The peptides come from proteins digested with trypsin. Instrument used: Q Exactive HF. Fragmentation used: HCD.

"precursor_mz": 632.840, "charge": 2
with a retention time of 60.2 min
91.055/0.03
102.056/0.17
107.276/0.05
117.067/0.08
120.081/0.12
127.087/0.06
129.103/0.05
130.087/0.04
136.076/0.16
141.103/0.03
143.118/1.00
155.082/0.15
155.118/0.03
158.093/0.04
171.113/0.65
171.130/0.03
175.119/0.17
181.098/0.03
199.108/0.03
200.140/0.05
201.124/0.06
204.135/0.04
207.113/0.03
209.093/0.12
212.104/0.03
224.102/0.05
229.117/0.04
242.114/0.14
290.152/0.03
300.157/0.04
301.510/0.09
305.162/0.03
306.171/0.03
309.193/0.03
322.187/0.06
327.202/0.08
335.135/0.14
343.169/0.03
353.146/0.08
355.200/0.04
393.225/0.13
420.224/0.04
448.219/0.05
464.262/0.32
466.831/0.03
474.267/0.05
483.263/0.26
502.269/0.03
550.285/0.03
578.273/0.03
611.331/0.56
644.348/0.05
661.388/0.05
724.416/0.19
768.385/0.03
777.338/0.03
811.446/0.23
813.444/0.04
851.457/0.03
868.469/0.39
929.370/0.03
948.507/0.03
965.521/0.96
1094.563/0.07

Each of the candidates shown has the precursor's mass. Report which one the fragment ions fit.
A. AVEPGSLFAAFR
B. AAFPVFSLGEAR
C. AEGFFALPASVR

A (AVEPGSLFAAFR). b and y ions with a match: 13 for A, 2 for B and 1 for C.

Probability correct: 0.99
Assigned peaks: {"imm. E": 102.056, "imm. F": 120.081, "int PG-CO": 127.087, "a2": 143.118, "int PG": 155.082, "y1-NH3": 158.093, "b2": 171.113, "y1": 175.119, "int SL": 201.124, "int PGS-H2O": 224.102, "int VE": 229.117, "int PGS": 242.114, "int FAA": 290.152, "b3": 300.157, "y2-NH3": 305.162, "y2": 322.187, "int PGSL": 355.200, "y3": 393.225, "y4": 464.262, "y9++": 483.263, "int PGSLF": 502.269, "y5": 611.331, "y6": 724.416, "y7": 811.446, "y8": 868.469, "y9": 965.521, "y10": 1094.563}